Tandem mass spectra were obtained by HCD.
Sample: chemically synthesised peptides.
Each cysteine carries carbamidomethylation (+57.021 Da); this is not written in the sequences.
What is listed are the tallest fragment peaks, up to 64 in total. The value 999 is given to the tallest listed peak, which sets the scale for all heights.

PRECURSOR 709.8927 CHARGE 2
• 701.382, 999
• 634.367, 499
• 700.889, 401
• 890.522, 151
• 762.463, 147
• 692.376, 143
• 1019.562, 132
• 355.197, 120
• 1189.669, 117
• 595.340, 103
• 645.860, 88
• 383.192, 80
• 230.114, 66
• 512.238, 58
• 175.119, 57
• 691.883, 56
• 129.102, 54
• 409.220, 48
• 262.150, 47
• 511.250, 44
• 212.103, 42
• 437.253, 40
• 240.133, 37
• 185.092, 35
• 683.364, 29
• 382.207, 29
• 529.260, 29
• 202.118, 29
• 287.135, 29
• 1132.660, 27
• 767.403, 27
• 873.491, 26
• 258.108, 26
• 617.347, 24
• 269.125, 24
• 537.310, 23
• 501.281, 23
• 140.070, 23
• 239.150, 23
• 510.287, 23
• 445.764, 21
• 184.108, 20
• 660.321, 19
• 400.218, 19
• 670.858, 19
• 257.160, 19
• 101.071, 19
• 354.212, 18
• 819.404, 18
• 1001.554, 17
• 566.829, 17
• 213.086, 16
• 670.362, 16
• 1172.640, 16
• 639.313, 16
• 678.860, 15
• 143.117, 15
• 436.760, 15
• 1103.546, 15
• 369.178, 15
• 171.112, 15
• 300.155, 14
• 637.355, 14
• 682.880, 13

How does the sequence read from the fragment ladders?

Precursor (2+) at m/z 709.8927: neutral mass 1417.771 Da.

y fragments, read from the C-terminus, starting with one water and one proton (19.018):
y1 175.119: +156.101 = R
y2 262.150: +87.031 = S
y3 409.220: +147.070 = F
y4 537.310: +128.090 = K
y5 634.367: +97.057 = P
y6 762.463: +128.096 = K
y7 890.522: +128.059 = Q
y8 1019.562: +129.040 = E
y10 1189.669: +170.107 = a gap, perhaps A + V, or G + L/I
What is left from the last y ion to MH+: 229.11 = a gap, perhaps Q + T

b ladder, read from the N-terminal end, beginning with a proton (1.007):
b2 230.114: +229.107 = a gap, perhaps Q + T
b3 287.135: +57.021 = G
b4 400.218: +113.083 = L/I
b5 529.260: +129.042 = E

Combined: <gap 229.107>GLEQKPKFSR. These steps give only the mass of each gap. L is written for L/I.

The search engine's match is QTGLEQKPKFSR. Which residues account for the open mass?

The gap of 229.107 is QT, calculated 229.106.
Peptide mass: 1417.768 Da (calculated).

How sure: 99%
What each peak is:
ion	m/z
precursor-17^2	701.382
y5	634.367
precursor-18^2	700.889
y7	890.522
y6	762.463
y8	1019.562
y10	1189.669
y10^2	595.340
y11^2	645.860
b4-17	383.192
b2	230.114
b5-17	512.238
y1	175.119
y3	409.220
y2	262.150
b5-18	511.250
b2-18	212.103
y7-17^2	437.253
b4-18	382.207
b5	529.260
a2	202.118
b3	287.135
b7-18	767.403
y7-17	873.491
int(EQ)	258.108
y5-17	617.347
b3-18	269.125
y4	537.310
y8-18^2	501.281
y8^2	510.287
y7^2	445.764
b4	400.218
int(QK)	257.160
a1	101.071
int(QKP)	354.212
y8-18	1001.554
y9^2	566.829
b2-17	213.086
y10-17	1172.640
b6-18	639.313
int(GL-28)	143.117
y7-18^2	436.760
int(GL)	171.112
int(GLE)	300.155
y11-17^2	637.355